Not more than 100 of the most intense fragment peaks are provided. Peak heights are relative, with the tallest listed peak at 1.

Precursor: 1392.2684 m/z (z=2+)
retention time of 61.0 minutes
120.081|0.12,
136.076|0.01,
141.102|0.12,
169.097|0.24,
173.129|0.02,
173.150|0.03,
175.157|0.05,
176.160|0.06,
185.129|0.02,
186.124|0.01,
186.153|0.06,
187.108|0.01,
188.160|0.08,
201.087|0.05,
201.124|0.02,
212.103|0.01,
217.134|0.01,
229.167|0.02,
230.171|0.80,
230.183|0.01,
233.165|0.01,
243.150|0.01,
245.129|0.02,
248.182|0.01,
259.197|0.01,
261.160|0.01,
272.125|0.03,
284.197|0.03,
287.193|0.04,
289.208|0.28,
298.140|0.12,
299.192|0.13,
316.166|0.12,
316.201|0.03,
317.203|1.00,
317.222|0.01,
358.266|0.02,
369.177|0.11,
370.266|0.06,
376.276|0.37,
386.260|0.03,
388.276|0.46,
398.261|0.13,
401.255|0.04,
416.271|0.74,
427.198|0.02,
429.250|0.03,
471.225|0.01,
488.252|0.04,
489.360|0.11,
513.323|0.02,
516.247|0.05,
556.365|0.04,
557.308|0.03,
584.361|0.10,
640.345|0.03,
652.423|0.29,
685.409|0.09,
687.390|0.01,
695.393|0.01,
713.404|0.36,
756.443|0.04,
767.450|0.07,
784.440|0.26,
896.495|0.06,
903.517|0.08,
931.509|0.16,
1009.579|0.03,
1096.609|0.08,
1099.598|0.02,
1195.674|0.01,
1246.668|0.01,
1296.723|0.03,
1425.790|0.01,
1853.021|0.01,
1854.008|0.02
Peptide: (tmt)-SVPAEAFPAFLQTVSLEDYLK(tmt)
Est. probability: 0.99
Competing matches: n/a
Elemental formula: C125[13C]8H205N25[15N]2O37; Error: +0.9 ppm; Intensity explained: 88%; Bond coverage: 18 of 20; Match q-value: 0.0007; Protein: NADH dehydrogenase (ubiquinone) complex I, assembly factor 6 (Ndufaf6, A2AIL4); Organism: Mus musculus; Stretches of unproven order: P8-A9, L11-Q12
Ions assigned:
317.203 b1+
230.171 cleaved tag
416.271 b2+
388.276 a2+
376.276 y1+
713.404 b5+
652.423 y3+
289.208 a1+
784.440 b6+
169.097 int(PA)
931.509 b7+
398.261 b2-H2O+
120.081 immonium F
141.102 int(PA-CO)
316.166 int(AFP)
298.140 int(PAE)
489.360 y2+
369.177 int(PAEA)
584.361 b4+
685.409 a5+
903.517 a7+
1096.609 y7+
767.450 y4+
896.495 y5+
201.087 int(AE)
516.247 int(PAEAF)
556.365 a4+
756.443 a6+
557.308 int(PAFLQ)
1009.579 y6+
429.250 int(PAFL)
272.125 int(AEA)
1296.723 y9+
358.266 y1-H2O+
201.124 int(TV)
173.129 int(TV-CO)
1099.598 b9+
513.323 b3+
245.129 int(FP)
233.165 int(FL-CO)
1246.668 b10+
1195.674 y8+
136.076 immonium Y
217.134 int(FP-CO)
261.160 int(FL)
1853.021 y14+
695.393 b5-H2O+
187.108 int(VS)

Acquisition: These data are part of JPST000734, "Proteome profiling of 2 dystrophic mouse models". Material from Mus musculus was analysed. The sample: strain: C57BL/6 background; material: tibialis anterior muscle; health: mixed: healthy and Duchenne muscular dystrophy models; multiplexed genotypes: wild type, mdx, mdx52 (3 mice each); fraction: IEF fraction 29. Cleavage enzyme: trypsin. Note that the data were acquired on Q Exactive with HCD fragmentation.